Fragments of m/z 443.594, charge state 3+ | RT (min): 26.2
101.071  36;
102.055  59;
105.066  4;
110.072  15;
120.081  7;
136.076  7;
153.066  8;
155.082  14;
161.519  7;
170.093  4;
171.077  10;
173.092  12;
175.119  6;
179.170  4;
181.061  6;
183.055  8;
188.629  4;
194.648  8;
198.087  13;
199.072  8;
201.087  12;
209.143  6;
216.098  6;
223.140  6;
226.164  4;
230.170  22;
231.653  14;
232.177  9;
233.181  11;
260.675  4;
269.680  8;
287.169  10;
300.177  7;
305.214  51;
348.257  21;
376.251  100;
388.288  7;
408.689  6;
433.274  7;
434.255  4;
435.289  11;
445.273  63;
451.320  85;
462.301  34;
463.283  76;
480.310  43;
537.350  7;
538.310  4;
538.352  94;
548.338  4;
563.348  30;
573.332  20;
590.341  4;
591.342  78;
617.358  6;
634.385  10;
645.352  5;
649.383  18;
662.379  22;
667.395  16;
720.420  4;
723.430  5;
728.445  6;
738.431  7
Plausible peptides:
* (+304.21)-ASQAESK(+304.21): 0.99
Modifications: a TMTpro tag on the N-terminus and a TMTpro tag on K7
Share of listed intensity explained: 72%
Cleavages seen: 6 of 6
Source protein: 14-3-3 protein zeta/delta (YWHAZ, P63104)
Protein positions: 109-115
Protein's organism: Homo sapiens
Measured neutral mass: 1327.760 Da
Order not fixed by the main ion series: none
Ion assignments: 101.071 = imm(Q) | 102.055 = imm(E) | 173.092 = AE-CO internal | 198.087 = SQ-H2O internal | 201.087 = AE internal | 216.098 = SQ internal | 226.164 = y1 2+ | 260.675 = y2-H2O 2+ | 269.680 = y2 2+ | 305.214 = tag ion | 348.257 = a1 | 376.251 = b1 | 435.289 = a2 | 445.273 = b2-H2O | 451.320 = y1 | 463.283 = b2 | 538.352 = y2 | 563.348 = a3 | 573.332 = b3-H2O | 591.342 = b3 | 634.385 = a4 | 645.352 = b4-NH3 | 649.383 = y3-H2O | 662.379 = b4 | 667.395 = y3 | 720.420 = y4-H2O | 738.431 = y4

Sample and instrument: The specimen is from Homo sapiens. Experimental condition: strain: HEK293; material: cells; fraction: 8. The proteins had been digested by trypsin. The measurements used Q Exactive as the mass spectrometer and HCD for fragmentation.